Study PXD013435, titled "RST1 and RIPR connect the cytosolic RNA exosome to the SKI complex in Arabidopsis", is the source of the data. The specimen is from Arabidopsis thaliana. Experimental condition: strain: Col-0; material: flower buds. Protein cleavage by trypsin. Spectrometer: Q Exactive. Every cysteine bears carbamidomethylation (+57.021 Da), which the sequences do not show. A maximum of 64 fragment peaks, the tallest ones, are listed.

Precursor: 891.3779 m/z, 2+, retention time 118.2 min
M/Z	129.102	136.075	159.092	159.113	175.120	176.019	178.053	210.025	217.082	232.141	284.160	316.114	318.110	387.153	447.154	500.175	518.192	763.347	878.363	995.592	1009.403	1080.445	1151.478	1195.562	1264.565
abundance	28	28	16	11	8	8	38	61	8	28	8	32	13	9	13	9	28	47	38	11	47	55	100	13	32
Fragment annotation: y1 +R at 175.120, y2 +G at 232.141, y7 at 763.347, y8 +N(+0.98) at 878.363, y9 +M at 1009.403, y10 +A at 1080.445, y11 +A at 1151.478, y12 +I at 1264.565, b3 +AMD at 318.110, b4 +E at 447.154, b5 +A at 518.192, b5-H2O at 500.175, int DEA at 316.114
Best candidate: AMDEAIAAMN(+0.98)GMDLDGR (0.99)
Modified residues: deamidation on N10
Elemental formula: C70H116N20O28S3
Monoisotopic mass: 1780.7430 Da
Mass error: -1.0 ppm
Backbone bonds with an ion: 10 of 16
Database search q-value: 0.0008
Order not shown by the fragments: A1-D3, G11-D15